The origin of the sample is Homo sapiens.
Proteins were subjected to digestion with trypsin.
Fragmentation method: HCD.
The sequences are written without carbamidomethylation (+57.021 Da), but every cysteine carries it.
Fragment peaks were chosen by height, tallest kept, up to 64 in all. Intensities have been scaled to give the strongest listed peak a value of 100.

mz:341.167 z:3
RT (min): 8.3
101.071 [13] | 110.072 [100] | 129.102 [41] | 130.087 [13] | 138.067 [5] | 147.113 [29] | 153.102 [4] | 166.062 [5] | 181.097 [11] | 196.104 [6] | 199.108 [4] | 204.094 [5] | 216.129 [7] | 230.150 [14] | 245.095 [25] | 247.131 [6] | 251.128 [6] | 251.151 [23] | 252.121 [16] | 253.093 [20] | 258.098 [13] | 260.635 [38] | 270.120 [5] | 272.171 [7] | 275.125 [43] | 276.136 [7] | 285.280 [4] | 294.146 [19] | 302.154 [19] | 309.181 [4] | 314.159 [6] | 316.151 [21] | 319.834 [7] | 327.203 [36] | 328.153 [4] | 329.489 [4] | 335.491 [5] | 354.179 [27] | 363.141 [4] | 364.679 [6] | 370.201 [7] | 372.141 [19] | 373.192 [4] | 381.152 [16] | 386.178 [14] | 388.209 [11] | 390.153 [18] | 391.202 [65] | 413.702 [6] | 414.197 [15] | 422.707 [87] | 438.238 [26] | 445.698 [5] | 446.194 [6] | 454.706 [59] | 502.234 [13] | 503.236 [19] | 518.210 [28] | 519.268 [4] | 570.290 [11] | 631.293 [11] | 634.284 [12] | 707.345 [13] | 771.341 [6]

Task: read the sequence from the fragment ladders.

The precursor at m/z 341.167, charge 3+, has a neutral mass of 1020.479 Da.

The y series goes from the C-terminus, and its starting value is water plus a proton (19.018):
y1 147.113: +128.095 = K
y2 294.146: +147.033 = M(+15.99)
y3 391.202: +97.056 = P
y4 519.268: +128.066 = Q
y5 634.284: +115.016 = D
y6 771.341: +137.057 = H
From: last y ion; to: whole peptide (MH+); difference: 250.15 = possibly H + L/I

b ladder (N-terminus first), start = proton (1.007):
b2 251.151: +250.144 = possibly H + L/I
b3 388.209: +137.058 = H
b4 503.236: +115.027 = D
b5 631.293: +128.057 = Q
Whole peptide (MH+, less water) minus the last b ion: 372.18 = residues not identified by this step

From these steps alone: [250.144]HDQPM[+15.9949]K.

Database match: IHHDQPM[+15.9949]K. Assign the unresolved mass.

Gap 250.144 -> IH (250.143)
The whole peptide comes to 1020.481 Da, against 1020.479 measured.

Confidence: 0.99
Peaks accounted for:
imm(Q) 101.07
imm(H) 110.07
y1-18 129.10
y1-17 130.09
y1 147.11
y3^2 196.10
y2-64 230.15
int. PM[+15.9949] 245.10
int. HH-28 247.13
b2 251.15
b4^2 252.12
int. HD 253.09
int. HH 275.13
y2-18 276.14
y2 294.15
b5^2 316.15
parent-64^3 319.83
y3-64 327.20
parent-17^3 335.49
y6-64^2 354.18
b6^2 364.68
b3-18 370.20
y3-18 373.19
int. HDQ 381.15
y6^2 386.18
b3 388.21
int. HHD 390.15
y3 391.20
y7-64^2 422.71
y7-18^2 445.70
y7-17^2 446.19
y7^2 454.71
y4-17 502.23
b4 503.24
int. HHDQ 518.21
y4 519.27
y5-64 570.29
b5 631.29
y5 634.28
y6-64 707.35
y6 771.34